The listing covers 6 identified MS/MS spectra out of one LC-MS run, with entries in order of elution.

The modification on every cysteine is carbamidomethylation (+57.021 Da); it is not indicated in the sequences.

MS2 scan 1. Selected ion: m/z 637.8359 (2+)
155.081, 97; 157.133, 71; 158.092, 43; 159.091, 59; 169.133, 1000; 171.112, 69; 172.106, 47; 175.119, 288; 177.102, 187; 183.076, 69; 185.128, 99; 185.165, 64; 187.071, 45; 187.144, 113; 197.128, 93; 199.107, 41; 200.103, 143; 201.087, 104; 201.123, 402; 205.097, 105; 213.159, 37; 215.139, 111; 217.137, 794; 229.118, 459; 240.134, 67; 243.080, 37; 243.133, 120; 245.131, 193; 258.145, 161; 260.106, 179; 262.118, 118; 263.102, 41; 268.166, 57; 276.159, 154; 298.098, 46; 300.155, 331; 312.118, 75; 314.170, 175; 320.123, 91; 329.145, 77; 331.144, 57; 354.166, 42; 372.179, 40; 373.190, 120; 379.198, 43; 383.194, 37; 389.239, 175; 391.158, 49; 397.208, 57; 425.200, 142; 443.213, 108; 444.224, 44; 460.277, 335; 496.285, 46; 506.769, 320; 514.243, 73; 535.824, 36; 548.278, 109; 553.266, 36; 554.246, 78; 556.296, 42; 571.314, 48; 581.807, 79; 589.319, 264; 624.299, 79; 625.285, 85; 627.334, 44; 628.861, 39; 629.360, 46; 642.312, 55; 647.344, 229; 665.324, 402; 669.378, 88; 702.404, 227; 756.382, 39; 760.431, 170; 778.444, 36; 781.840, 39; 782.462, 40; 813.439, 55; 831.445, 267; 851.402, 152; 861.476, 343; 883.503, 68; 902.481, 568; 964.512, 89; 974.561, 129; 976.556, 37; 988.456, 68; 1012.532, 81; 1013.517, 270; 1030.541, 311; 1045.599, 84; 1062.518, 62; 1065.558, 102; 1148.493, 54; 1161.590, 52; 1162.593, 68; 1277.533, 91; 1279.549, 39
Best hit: LMQAELEALEK
Probability: 99%
Fragment ions: 217.137 is a2; 245.131 is b2; 258.145 is y2-H2O; 276.159 is y2; 314.170 is int AEL; 329.145 is int QAE; 331.144 is int MQA; 354.166 is int ELE-H2O; 372.179 is int ELE; 373.190 is b3; 389.239 is y3; 443.213 is int AELE; 444.224 is b4; 460.277 is y4; 506.769 is y9-H2O++; 571.314 is y5-H2O; 589.319 is y5; 702.404 is y6; 813.439 is y7-H2O; 831.445 is y7; 902.481 is y8; 1012.532 is y9-H2O; 1013.517 is y9-NH3; 1030.541 is y9; 1161.590 is y10; 1162.593 is y10 M+1

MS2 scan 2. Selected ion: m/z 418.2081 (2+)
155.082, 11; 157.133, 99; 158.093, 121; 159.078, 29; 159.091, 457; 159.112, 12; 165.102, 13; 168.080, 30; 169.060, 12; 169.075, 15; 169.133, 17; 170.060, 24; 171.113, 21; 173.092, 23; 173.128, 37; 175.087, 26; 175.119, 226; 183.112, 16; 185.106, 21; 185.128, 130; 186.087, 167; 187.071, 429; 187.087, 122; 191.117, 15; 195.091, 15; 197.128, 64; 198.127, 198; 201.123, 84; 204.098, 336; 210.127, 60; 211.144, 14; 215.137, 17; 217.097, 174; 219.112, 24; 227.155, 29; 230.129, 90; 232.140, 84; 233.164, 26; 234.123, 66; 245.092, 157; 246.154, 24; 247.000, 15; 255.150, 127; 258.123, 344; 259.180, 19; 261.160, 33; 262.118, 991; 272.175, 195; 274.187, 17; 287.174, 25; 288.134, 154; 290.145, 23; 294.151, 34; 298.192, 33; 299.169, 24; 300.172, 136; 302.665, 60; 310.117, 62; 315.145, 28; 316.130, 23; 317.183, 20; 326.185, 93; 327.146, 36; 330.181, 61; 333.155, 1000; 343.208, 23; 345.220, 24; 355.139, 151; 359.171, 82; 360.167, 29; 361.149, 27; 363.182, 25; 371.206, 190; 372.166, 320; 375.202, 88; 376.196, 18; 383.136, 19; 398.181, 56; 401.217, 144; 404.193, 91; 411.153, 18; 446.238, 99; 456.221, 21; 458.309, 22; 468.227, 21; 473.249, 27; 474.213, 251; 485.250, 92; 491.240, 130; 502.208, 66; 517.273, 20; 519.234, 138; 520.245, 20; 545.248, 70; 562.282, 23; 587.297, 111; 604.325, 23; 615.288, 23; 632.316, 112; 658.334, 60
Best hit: FNAWLAN
Probability: 90%
Fragment ions: 159.091 is Imm-W; 186.087 is y2-H2O; 187.071 is y2-NH3; 204.098 is y2; 234.123 is a2; 245.092 is b2-NH3; 262.118 is b2; 299.169 is y3-H2O; 315.145 is b3-H2O; 316.130 is b3-NH3; 317.183 is y3; 333.155 is b3; 371.206 is int AWL; 372.166 is int NAW; 485.250 is y4-H2O; 491.240 is a4; 502.208 is b4-NH3; 519.234 is b4; 604.325 is a5; 615.288 is b5-NH3; 632.316 is b5

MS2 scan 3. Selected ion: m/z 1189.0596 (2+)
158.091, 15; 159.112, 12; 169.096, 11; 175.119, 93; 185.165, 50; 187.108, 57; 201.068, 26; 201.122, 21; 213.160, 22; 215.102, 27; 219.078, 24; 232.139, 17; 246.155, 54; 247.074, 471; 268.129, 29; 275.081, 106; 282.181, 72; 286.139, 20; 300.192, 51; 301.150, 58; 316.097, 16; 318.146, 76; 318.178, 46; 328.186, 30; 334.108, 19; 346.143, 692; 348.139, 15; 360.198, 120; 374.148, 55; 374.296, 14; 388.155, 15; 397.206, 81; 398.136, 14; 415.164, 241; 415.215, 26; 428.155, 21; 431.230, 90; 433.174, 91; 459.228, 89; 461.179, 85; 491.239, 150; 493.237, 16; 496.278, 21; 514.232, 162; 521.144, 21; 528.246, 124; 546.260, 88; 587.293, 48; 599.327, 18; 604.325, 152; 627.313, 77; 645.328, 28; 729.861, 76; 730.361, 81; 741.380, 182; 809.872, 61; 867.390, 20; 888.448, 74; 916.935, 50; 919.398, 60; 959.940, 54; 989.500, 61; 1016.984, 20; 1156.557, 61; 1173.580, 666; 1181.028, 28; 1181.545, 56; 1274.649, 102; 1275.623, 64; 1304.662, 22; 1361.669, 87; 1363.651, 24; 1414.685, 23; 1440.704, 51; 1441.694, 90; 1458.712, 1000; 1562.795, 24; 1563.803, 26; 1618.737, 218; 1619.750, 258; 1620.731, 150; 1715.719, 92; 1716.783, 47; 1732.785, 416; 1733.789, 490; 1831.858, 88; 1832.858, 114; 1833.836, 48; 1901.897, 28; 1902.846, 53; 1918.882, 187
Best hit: MDVISVNCPSTPSTFHLMNAR
Probability: 99%
Fragment ions: 158.091 is y1-NH3; 159.112 is int SV-CO; 169.096 is int SV-H2O; 175.119 is y1; 185.165 is int VI-CO; 187.108 is int SV; 201.122 is int IS; 213.160 is int VI; 215.102 is int DV; 219.078 is a2; 246.155 is y2; 247.074 is b2; 268.129 is int PST-H2O; 275.081 is int NC; 282.181 is int VIS-H2O; 286.139 is int PST; 300.192 is int VIS; 301.150 is int SVN; 318.146 is a3; 328.186 is int DVI; 346.143 is b3; 360.198 is y3; 374.148 is int VNC; 415.215 is int DVIS; 431.230 is a4; 459.228 is b4; 461.179 is int SVNC; 491.239 is y4; 528.246 is b5-H2O; 546.260 is b5; 587.293 is y10++; 604.325 is y5; 627.313 is b6-H2O; 645.328 is b6; 729.861 is y13++; 730.361 is y13++ M+1; 741.380 is y6; 809.872 is y14++; 888.448 is y7; 919.398 is b8; 959.940 is y17++; 989.500 is y8; 1156.557 is y10-NH3; 1173.580 is y10; 1361.669 is y12; 1440.704 is y13-H2O; 1441.694 is y13-NH3; 1458.712 is y13; 1618.737 is y14; 1619.750 is y14 M+1; 1732.785 is y15; 1733.789 is y15 M+1; 1831.858 is y16; 1832.858 is y16 M+1; 1918.882 is y17

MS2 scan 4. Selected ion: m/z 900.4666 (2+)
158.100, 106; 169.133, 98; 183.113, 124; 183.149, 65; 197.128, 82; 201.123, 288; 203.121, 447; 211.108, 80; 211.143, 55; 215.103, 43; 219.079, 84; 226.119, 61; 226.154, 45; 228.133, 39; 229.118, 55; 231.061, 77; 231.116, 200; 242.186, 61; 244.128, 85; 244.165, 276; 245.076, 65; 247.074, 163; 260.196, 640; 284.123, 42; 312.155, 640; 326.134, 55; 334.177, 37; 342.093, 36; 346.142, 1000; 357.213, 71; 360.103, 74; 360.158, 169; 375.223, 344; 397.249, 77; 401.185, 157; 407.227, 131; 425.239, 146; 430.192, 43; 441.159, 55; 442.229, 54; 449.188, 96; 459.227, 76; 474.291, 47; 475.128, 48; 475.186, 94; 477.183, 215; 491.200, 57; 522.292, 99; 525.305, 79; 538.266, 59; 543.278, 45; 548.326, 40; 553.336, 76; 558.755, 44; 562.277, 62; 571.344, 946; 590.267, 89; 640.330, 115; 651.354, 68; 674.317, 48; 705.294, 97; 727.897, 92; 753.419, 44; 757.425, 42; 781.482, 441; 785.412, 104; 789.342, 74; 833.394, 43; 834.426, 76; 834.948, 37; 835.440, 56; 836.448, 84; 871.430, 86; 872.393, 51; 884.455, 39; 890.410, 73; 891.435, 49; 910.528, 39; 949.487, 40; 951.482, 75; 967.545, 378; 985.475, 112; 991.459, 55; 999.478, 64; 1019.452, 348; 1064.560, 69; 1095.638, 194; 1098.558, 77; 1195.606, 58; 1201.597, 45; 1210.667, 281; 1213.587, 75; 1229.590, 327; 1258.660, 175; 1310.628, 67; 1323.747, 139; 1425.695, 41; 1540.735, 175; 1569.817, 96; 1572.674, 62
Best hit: MVDMLDKGEPLPVDLK
Probability: 99%
Fragment ions: 169.133 is int PV-CO; 183.149 is int PL-CO; 197.128 is int PV; 203.121 is a2; 211.143 is int PL; 215.103 is int VD; 219.079 is int DM-CO; 231.116 is b2; 242.186 is y2-H2O; 244.128 is int DK; 247.074 is int DM; 260.196 is y2; 284.123 is int GEP; 312.155 is int PVD; 346.142 is b3; 357.213 is y3-H2O; 360.158 is int DML; 375.223 is y3; 425.239 is int LPVD; 430.192 is int DKGE; 449.188 is a4; 459.227 is int VDML; 474.291 is y4; 475.186 is int DMLD; 477.183 is b4; 522.292 is int PLPVD; 548.326 is y10++; 553.336 is y5-H2O; 558.755 is b10++; 571.344 is y5; 590.267 is b5; 705.294 is b6; 727.897 is y13++; 781.482 is y7; 785.412 is y14++; 833.394 is b7; 834.948 is y15++; 872.393 is b8-H2O; 890.410 is b8; 910.528 is y8; 967.545 is y9; 991.459 is a9; 1019.452 is b9; 1095.638 is y10; 1201.597 is a11; 1210.667 is y11; 1229.590 is b11; 1323.747 is y12; 1540.735 is b14; 1569.817 is y14
Likely also present: EVDDEDLNGYLMYPK (2+, m/z 900.90): 229.118 is b2; 244.165 is y2; 407.227 is y3; 538.266 is y4; 651.354 is y5; 985.475 is y8; 1098.558 is y9; 1213.587 is y10

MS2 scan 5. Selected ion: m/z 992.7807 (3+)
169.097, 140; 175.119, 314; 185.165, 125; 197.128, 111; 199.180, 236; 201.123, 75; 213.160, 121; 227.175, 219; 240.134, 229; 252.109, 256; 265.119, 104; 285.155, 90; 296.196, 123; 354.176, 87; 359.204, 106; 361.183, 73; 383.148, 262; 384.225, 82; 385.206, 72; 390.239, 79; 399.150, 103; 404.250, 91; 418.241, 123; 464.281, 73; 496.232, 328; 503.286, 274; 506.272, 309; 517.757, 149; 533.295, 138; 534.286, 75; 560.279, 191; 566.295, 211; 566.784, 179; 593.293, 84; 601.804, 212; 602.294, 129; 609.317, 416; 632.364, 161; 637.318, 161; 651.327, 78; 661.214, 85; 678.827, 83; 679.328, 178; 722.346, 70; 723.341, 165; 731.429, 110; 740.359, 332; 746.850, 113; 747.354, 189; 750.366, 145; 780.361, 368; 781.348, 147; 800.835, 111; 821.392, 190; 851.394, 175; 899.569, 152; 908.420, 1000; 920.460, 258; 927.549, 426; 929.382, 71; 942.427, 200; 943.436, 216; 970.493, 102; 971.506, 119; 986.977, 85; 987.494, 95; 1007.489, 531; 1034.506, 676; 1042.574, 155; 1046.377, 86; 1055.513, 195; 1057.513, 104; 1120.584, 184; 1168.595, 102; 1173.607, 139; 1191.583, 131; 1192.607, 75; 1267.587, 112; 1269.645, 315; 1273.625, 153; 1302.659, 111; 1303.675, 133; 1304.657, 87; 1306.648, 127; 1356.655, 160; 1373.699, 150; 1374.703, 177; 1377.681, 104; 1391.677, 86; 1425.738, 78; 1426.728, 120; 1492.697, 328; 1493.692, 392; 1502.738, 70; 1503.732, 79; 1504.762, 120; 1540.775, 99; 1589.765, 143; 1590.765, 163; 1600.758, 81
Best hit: NHMIIMPDADM(+15.99)DQAADALVGAGYGAAGER
Probability: 99%
Fragment ions: 175.119 is y1; 252.109 is b2; 285.155 is int VGAG; 361.183 is y3; 383.148 is b3; 399.150 is int PDAD; 496.232 is b4; 560.279 is y6; 609.317 is b5; 661.214 is int PDADM(+15.99)D; 722.346 is b6-H2O; 723.341 is y7; 740.359 is b6; 780.361 is y8; 851.394 is y9; 908.420 is y10; 1007.489 is y11; 1173.607 is y13-H2O; 1306.648 is y14; 1377.681 is y15
Likely also present: IVTENGVTIIGYTDFPSR (2+, m/z 991.52): 213.160 is b2; 359.204 is y3; 506.272 is y4; 942.427 is y8; 1055.513 is y9; 1168.595 is y10; 1269.645 is y11; 1425.738 is y13

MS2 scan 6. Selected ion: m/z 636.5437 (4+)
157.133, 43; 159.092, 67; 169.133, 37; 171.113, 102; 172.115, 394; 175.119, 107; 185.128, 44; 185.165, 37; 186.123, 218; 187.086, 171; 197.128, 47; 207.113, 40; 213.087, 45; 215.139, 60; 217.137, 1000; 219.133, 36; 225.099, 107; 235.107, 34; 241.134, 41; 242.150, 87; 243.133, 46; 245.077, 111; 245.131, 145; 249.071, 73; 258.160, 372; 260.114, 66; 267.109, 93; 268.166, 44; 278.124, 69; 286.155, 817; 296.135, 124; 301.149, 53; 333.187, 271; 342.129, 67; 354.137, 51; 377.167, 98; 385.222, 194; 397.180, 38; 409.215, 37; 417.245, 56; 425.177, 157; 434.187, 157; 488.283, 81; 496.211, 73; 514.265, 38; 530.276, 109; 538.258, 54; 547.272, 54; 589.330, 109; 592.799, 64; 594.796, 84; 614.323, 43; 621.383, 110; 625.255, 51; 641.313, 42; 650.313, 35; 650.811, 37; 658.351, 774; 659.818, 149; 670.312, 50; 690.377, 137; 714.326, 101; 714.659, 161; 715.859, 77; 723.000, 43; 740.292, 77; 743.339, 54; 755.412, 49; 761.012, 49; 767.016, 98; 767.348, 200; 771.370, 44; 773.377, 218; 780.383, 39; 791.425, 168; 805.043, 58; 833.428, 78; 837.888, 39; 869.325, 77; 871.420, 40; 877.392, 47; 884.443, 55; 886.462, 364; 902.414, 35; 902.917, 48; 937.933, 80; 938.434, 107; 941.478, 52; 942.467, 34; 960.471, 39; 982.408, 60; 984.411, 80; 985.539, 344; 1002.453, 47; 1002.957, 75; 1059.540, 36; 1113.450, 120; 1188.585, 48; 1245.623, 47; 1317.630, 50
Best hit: MIASHEAEDELEEVREQLGKDD
Probability: 99%
Fragment ions: 217.137 is a2; 245.131 is b2; 249.071 is y2; 278.124 is int ASH-H2O; 296.135 is int ASH; 301.149 is int GKD; 377.167 is y3; 425.177 is int ASHE; 434.187 is y4; 514.265 is int EEVR; 530.276 is y9++; 547.272 is y5; 594.796 is y10++; 650.313 is y11-H2O++; 650.811 is y11-NH3++; 714.326 is y18+++; 714.659 is y18+++ M+1; 715.859 is y12++; 723.000 is b19+++; 743.339 is y19+++; 767.016 is y20+++; 767.348 is y20+++ M+1; 771.370 is y13-H2O++; 780.383 is y13++; 837.888 is y14++; 902.414 is y15++; 902.917 is y15++ M+1; 937.933 is y16++; 938.434 is y16++ M+1; 942.467 is y8-H2O; 960.471 is y8; 984.411 is b9; 1002.453 is y17++; 1002.957 is y17++ M+1; 1059.540 is y9; 1113.450 is b10; 1188.585 is y10; 1317.630 is y11
Likely also present: GLAYMEPDELTTTALER (3+, m/z 637.31): 171.113 is b2; 175.119 is y1; 242.150 is b3; 417.245 is y3; 488.283 is y4; 589.330 is y5; 690.377 is y6; 791.425 is y7; 1245.623 is y11

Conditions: The study's record names Alteromonas macleodii and Ruegeria pomeroyi DSS-3. Sample details: strain: DSS-3; material: cells; medium: acetate. Proteins were digested with trypsin. For these measurements the instrument was Orbitrap Fusion.